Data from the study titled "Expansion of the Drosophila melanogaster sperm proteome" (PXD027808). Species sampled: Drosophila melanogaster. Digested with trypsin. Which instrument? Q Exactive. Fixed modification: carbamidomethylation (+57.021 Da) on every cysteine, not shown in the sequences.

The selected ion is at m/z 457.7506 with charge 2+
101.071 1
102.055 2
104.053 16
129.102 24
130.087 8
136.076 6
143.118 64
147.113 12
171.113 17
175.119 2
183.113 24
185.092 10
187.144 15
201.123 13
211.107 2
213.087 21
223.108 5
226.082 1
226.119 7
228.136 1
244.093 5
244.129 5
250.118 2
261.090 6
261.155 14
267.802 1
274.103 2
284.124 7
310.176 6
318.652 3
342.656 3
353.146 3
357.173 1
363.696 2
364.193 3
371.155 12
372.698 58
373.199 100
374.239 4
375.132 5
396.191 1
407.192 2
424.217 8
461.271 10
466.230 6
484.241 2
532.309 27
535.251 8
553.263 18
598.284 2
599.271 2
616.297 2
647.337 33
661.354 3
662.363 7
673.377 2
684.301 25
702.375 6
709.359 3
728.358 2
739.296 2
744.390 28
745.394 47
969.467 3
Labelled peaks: 129.102 is y1-H2O; 130.087 is y1-NH3; 143.118 is a2; 147.113 is y1; 171.113 is b2; 244.129 is y2-NH3; 261.155 is y2; 274.103 is internal DAS; 284.124 is internal PDA; 363.696 is y7-H2O++; 371.155 is internal PDAS; 372.698 is y7++; 374.239 is y3; 461.271 is y4; 484.241 is internal PDASL; 532.309 is y5; 598.284 is internal PDASLN; 647.337 is y6; 744.390 is y7
Ranking:
* AVPDASLNK, probability 0.99
Calculated monoisotopic mass: 913.4869 Da | Share of listed intensity explained: 44% | Cleavages seen: 7 of 8 | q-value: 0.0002 | Observed mass: 913.487 Da